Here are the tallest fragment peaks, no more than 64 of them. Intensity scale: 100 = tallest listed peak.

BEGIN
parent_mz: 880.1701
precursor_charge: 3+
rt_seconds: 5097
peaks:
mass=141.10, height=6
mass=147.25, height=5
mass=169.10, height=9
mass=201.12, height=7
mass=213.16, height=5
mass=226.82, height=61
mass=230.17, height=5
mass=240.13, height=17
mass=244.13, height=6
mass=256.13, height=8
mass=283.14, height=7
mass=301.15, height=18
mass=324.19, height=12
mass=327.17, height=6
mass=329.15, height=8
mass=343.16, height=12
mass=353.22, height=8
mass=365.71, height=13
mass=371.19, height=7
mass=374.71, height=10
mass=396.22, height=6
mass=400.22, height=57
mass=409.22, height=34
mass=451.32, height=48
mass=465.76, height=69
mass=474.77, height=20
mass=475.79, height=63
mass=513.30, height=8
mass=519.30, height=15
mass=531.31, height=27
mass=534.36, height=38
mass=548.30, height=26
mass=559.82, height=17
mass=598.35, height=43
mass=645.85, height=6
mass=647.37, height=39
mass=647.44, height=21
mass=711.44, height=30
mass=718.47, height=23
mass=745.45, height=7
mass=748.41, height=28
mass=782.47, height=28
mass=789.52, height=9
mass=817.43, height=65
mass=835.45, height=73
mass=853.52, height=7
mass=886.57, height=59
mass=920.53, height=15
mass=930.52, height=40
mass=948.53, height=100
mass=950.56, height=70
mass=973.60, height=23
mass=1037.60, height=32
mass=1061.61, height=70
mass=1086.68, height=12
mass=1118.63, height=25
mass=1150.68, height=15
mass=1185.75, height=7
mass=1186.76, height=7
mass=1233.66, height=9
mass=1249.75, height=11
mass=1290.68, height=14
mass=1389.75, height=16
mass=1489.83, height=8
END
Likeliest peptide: (tmtpro)-ENVTSIIGN(deam)GVVLSPAALM(ox)K(tmtpro)
Chance of being right: 0.98
Modifications: a TMTpro tag on the N-terminus, deamidation on N9, oxidation on M19 and a TMTpro tag on K20
Elemental formula: C104[13C]14H202N24[15N]4O36S
Monoisotopic mass: 2637.4908 Da
Precursor error: -0.9 ppm
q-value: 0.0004
Fragment annotation: internal-PA-CO (141.10) | internal-PA (169.10) | internal-VT (201.12) | internal-VL (213.16) | internal-PAA (240.13) | internal-SPA (256.13) | internal-SPAA (327.17) | internal-GN(deam)GV (329.15) | internal-IGN(deam)G (343.16) | internal-PAAL (353.22) | internal-N(deam)GVV (371.19) | y1+ (451.32) | y6++ (475.79) | y7++ (519.30) | y2-CH4SO+ (534.36) | b2+ (548.30) | y2+ (598.35) | b3+ (647.37) | y3-CH4SO+ (647.44) | y3+ (711.44) | y4-CH4SO+ (718.47) | b4+ (748.41) | y4+ (782.47) | y5-CH4SO+ (789.52) | b5-H2O+ (817.43) | b5+ (835.45) | y5+ (853.52) | y6-CH4SO+ (886.57) | a6+ (920.53) | b6-H2O+ (930.52) | b6+ (948.53) | y6+ (950.56) | y7-CH4SO+ (973.60) | y7+ (1037.60) | b7+ (1061.61) | y8-CH4SO+ (1086.68) | b8+ (1118.63) | y8+ (1150.68) | y9-CH4SO+ (1185.75) | y9-CH4SO+ iso1 (1186.76) | b9+ (1233.66) | y9+ (1249.75) | b10+ (1290.68) | b11+ (1389.75)

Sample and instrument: Cleaved with trypsin. Instrument: Orbitrap Fusion Lumos.